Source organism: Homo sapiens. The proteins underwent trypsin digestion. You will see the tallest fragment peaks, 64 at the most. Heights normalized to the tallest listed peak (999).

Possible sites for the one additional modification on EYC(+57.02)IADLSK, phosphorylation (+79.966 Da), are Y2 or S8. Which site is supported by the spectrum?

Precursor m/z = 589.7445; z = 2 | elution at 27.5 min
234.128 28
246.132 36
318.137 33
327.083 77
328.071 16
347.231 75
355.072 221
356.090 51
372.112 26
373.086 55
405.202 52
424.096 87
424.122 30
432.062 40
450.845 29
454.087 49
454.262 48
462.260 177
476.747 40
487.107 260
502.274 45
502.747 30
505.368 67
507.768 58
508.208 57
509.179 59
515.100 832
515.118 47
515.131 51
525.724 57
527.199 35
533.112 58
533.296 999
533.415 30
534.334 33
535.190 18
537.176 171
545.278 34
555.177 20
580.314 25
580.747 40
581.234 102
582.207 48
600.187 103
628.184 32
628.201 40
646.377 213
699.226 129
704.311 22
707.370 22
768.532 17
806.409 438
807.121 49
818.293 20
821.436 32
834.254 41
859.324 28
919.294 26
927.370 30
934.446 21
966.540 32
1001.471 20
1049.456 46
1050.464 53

The site is Y2, that is, EY(+79.97)C(+57.02)IADLSK. y5 at 533.296, y6 at 646.377 and y7 at 806.409 can be matched with the modification on Y2, but not with it on S8.

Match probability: 0.99
Explained peaks: 347.231 [y3], 462.260 [y4], 533.296 [y5], 646.377 [y6], 806.409 [y7], 1049.456 [y8], 373.086 [b2], 533.112 [b3], 355.072 [b2-H2O], 515.100 [b3-H2O], 628.184 [b4-H2O], 699.226 [b5-H2O], 580.747 [prec-H2O 2+], 581.234 [prec-NH3 2+], 1050.464 [y8 isotope]